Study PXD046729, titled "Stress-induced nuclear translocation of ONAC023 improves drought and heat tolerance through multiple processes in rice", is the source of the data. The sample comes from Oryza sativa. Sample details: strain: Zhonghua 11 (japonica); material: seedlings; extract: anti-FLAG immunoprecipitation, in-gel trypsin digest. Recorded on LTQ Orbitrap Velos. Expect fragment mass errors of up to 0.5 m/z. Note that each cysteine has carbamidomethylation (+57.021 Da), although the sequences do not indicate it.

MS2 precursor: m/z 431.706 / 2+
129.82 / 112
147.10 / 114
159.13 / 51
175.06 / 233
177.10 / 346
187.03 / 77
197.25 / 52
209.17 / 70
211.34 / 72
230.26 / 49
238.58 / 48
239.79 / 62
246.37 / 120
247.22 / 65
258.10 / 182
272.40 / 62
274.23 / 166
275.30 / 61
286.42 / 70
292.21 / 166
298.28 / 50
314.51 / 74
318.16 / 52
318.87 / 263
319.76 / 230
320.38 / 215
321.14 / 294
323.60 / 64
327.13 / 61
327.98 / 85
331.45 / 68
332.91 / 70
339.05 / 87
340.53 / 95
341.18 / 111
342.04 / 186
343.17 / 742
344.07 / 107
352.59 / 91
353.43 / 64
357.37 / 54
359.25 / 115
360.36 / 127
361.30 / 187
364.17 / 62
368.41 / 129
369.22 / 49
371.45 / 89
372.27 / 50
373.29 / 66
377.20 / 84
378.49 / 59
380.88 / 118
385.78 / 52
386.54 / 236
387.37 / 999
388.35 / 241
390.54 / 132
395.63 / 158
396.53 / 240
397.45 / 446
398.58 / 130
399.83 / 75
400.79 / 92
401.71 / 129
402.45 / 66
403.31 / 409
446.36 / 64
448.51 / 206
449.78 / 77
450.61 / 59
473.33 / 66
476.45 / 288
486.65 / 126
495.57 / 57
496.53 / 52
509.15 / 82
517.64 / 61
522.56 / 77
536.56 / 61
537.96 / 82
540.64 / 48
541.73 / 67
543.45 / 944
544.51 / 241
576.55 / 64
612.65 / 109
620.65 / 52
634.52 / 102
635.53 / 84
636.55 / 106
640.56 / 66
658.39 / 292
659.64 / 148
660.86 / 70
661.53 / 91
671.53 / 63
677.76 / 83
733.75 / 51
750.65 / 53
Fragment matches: y1 = 175.06, y3 = 343.17, y5 = 543.45, y6 = 658.39, y7++ = 403.31, b2-H2O = 187.03, a2 = 177.10, a3 = 292.21, y5 13C = 544.51
Peptide call: GM[+15.9949]DISPAR (confidence 0.95)
Modifications: oxidation on M2
Molecular formula: C34H59N11O13S
Bonds covered: 5 of 7
Measured neutral mass: 861.397 Da
Order taken from the database: I4-S5, P6-A7